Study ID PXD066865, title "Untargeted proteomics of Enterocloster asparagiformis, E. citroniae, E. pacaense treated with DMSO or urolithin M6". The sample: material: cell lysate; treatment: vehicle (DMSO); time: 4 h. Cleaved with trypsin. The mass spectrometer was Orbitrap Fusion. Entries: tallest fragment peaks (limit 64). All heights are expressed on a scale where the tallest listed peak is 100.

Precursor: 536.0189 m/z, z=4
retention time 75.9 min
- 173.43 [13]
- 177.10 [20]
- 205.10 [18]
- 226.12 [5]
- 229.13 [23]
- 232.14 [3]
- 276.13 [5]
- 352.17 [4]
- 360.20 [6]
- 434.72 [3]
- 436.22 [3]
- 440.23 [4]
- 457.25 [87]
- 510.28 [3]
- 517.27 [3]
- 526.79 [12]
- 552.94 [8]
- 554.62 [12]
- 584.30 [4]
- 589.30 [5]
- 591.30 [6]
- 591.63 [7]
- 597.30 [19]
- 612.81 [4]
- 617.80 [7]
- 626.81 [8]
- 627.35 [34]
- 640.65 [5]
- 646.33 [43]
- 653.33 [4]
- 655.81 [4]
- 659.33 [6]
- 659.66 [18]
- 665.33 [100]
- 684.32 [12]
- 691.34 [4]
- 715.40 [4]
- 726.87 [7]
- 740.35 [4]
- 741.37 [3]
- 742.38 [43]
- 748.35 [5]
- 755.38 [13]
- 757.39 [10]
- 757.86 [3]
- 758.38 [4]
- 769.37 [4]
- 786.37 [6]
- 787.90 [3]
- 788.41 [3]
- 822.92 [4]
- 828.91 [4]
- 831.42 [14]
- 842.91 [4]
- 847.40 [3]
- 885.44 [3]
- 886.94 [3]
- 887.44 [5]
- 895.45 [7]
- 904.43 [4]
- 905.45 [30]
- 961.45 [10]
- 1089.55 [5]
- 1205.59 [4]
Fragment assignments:
232.14 → y2 +GR
360.20 → y3 +Q
457.25 → y4 +P
229.13 → y4++
627.35 → y6 +GL
742.38 → y7 +D
905.45 → y8 +Y
517.27 → y9++ +K
787.90 → y14++
831.42 → y15++ +S
554.62 → y15+++
895.45 → y16++ +Q
597.30 → y16+++
646.33 → y17+++ +F
665.33 → y18+++ +G
205.10 → b2 +FG
352.17 → b3 +F
757.86 → b13++
786.37 → b14++ +G
842.91 → b15++ +L
440.23 → y4-NH3
887.44 → y8-H2O
886.94 → y16-NH3++
691.34 → b12-H2O++
177.10 → a2
226.12 → int. PQ
276.13 → int. FQ
Best match: FGFQSGRDVNKYDGLPQGR (99%)
Formula: C94H141N29O29 | Calculated mass: 2140.0450 Da | Error: +0.7 ppm | Share of listed intensity explained: 69% | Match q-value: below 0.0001 | From protein: Flavin reductase (WMQ36_12380, A0ABV1D5U9) | Protein's organism: Enterocloster hominis | Measured neutral mass: 2140.046 Da